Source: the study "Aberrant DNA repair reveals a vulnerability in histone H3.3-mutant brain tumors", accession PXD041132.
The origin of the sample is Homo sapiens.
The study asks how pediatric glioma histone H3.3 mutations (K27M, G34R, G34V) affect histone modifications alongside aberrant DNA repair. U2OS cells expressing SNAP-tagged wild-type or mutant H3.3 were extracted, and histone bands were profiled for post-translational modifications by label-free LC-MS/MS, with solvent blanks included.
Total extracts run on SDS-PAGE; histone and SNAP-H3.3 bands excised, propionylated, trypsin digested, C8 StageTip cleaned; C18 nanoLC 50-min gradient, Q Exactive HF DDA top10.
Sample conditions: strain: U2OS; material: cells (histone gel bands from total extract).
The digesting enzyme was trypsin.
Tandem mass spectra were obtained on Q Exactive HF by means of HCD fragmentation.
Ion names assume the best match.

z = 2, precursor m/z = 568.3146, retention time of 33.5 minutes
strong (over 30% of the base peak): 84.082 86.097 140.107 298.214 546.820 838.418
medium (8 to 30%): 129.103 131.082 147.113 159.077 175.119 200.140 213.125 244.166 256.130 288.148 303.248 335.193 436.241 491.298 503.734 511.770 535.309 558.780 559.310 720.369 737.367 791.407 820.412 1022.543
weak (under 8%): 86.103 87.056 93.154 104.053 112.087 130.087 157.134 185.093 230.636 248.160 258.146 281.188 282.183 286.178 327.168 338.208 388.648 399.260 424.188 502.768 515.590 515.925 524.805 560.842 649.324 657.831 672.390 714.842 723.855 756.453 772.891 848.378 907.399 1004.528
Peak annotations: y1 at 147.113 | y2 at 248.160 | y3 at 335.193 | y4 at 436.241 | y5 at 535.309 | y7 at 737.367 | y8 at 838.418 | y9 at 1022.543 | y9^2 at 511.770 | b2 at 298.214 | b3 at 399.260 | y1-H2O at 129.103 | y1-NH3 at 130.087 | y8-H2O at 820.412 | y9-H2O at 1004.528 | y9-H2O^2 at 502.768 | b2-NH3 at 281.188 | precursor-H2O^2 at 559.310 | internal K[Propionyl]T at 286.178 | K-NH3 immonium at 84.082 | L/I immonium at 86.097
Best match: IK[Propionyl]TSDVTSTK (confidence 0.90)
Mods: propionylation on K2; Precursor error: +1.3 ppm; Intensity explained: 50%; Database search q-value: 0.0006; Protein: Probable ATP-dependent RNA helicase DDX6 (DDX6, P26196); Protein positions: 85-94; Protein's organism: Homo sapiens; Order taken from the database: S4-D5